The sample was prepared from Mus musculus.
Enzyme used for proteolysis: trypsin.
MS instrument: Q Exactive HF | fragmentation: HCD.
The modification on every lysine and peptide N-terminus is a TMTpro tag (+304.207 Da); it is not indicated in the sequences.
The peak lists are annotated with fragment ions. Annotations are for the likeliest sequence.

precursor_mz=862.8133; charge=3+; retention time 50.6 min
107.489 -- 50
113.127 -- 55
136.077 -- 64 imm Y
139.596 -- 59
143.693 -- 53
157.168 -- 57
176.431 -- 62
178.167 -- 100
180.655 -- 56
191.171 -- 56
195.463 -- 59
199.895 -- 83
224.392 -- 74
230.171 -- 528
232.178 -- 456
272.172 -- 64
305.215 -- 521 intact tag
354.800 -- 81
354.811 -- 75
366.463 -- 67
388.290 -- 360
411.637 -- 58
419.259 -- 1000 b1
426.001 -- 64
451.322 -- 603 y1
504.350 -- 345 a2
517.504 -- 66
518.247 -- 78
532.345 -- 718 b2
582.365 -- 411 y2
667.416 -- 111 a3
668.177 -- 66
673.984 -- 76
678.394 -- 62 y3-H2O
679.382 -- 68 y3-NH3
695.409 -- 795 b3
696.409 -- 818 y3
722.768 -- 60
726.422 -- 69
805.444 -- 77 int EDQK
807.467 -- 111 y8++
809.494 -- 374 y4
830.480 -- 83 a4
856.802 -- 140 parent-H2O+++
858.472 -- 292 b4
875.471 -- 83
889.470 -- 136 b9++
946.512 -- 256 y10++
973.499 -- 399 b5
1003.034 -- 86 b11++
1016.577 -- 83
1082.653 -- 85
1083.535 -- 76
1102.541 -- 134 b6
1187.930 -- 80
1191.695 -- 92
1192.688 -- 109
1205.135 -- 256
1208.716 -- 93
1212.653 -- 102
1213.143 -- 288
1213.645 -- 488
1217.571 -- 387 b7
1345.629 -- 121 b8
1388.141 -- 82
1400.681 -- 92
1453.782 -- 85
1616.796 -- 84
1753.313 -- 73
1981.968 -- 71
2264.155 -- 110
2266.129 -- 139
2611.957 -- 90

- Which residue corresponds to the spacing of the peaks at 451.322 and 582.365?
  Observed difference: 131.043. Matching residue: methionine (M). Residue mass: 131.040.

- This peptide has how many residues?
  The peptide has 13 residues.

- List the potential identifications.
  NLYYDEDQKLNMK
Confidence: very high
Other contenders: n/a